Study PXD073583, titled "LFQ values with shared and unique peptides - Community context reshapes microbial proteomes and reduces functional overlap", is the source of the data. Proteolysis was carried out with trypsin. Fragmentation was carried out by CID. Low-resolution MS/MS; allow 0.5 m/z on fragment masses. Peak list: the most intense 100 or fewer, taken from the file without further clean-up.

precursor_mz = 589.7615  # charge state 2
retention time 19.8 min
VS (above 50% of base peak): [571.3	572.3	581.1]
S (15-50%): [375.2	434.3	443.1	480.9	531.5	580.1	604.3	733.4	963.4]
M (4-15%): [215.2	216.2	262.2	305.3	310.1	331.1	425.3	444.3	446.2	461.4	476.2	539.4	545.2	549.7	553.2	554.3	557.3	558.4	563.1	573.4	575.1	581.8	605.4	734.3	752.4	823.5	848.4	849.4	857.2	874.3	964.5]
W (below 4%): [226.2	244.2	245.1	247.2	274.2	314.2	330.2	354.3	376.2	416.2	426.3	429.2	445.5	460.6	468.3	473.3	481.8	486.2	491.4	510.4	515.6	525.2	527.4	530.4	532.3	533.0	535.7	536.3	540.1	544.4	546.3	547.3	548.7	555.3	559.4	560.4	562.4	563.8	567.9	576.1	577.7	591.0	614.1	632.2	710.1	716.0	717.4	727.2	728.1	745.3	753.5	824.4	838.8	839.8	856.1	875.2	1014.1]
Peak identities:
y3 +GTK	305.3
y4 +E	434.3
y6 +GL	604.3
y7 +E	733.4
y8 +D	848.4
y9 +D	963.4
b2 +TN	216.2
b3 +D	331.1
b4 +D	446.2
b5 +E	575.1
b6 +G	632.2
b7 +L	745.3
b8 +E	874.3
b3-NH3	314.2
b4-NH3	429.2
b5-H2O	557.3
b7-H2O	727.2
p-H2O++	581.1
b5 M+1	576.1
y6 M+1	605.4
y7 M+1	734.3
y8 M+1	849.4
b8 M+1	875.2
y9 M+1	964.5
Putative peptide: TNDDEGLEGTK - 99%
Error: -1.2 ppm | Bonds covered: 7 of 10 | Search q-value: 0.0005 | Species: Megasphaera elsdenii | Observed mass: 1177.508 Da | Order not fixed by the main ion series: T1-N2, G9-K11